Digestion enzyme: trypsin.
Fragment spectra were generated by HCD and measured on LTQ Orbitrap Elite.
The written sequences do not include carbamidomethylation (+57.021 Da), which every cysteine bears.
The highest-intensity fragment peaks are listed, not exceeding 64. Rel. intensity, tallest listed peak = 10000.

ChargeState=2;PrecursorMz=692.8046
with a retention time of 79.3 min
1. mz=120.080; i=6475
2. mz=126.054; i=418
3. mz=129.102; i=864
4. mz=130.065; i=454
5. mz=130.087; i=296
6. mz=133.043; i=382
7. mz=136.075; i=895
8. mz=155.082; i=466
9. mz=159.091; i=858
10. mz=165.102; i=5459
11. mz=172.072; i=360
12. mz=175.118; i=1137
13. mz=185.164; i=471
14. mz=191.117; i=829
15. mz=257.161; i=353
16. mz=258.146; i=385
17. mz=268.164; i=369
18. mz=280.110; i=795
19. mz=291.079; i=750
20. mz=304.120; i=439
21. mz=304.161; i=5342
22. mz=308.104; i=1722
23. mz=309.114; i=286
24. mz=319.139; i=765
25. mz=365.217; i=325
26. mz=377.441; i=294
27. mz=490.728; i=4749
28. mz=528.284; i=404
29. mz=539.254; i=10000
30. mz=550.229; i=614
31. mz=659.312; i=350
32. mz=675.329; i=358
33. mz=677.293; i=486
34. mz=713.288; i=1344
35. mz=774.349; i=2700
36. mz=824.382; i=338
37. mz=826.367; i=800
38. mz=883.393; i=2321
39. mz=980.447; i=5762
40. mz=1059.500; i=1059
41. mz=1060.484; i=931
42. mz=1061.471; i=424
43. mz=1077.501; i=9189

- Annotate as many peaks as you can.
  m/z 175.118: y1
m/z 304.161: y2
m/z 550.229: y4
m/z 713.288: y5
m/z 826.367: y6
m/z 883.393: y7
m/z 980.447: y8
m/z 490.728: y8(2+)
m/z 1077.501: y9
m/z 539.254: y9(2+)
m/z 308.104: b2
m/z 1059.500: y9-18
m/z 1060.484: y9-17
m/z 280.110: a2
m/z 155.082: PG internal
m/z 268.164: PGL internal
m/z 365.217: PPGL internal
m/z 528.284: PPGLY internal
m/z 677.293: PGLYMD internal
m/z 120.080: immonium F
m/z 133.043: immonium C(cam)
m/z 136.075: immonium Y

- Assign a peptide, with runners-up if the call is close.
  {"FCPPGLYMDER": "99%"}

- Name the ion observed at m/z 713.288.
  The peak at m/z 713.288 is assigned to y5, which represents the last 5 residues (YMDER), charge 1+.

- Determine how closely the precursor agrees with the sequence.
  The theoretical value, m/z 692.8048, yields a relative error of -0.4 ppm.

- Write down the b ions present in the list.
  b2.

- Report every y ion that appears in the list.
  y1, y2, y4, y5, y6, y7, y8 and y9.